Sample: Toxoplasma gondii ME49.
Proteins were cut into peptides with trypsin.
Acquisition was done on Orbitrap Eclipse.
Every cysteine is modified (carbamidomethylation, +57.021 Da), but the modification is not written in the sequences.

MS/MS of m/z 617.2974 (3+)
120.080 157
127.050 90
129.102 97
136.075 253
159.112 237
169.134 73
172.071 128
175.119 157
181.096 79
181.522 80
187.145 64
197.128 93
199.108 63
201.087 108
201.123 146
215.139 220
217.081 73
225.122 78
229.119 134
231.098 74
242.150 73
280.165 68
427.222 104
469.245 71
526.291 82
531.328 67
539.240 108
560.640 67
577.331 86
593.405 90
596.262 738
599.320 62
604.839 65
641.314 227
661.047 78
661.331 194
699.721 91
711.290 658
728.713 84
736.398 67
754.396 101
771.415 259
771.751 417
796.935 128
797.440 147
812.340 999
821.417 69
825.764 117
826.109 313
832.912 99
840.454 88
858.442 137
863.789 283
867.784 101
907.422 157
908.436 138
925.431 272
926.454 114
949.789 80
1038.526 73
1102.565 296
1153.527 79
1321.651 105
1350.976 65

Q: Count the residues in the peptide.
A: The peptide is 17 residues long.

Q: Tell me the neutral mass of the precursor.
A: 1848.870 Da = 3 × (m/z − 1.00728).

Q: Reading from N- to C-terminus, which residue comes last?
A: R (arginine).

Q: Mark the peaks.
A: y1 +R = 175.119, y4 +GCF = 539.240, y5 +G = 596.262, y6 +D = 711.290, y7 +T = 812.340, y8 +L = 925.431, y10 +DL = 1153.527, b2 +GN = 172.071, b5 +PTV = 469.245, y8-H2O = 907.422, b9-NH3 = 908.436, int PTVE = 427.222, int PTVEV = 526.291, int PTVEVD = 641.314, imm(F) = 120.080

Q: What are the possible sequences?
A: GNPTVEVDLLTDGGCFR
P(correct): 99%
Also possible: none found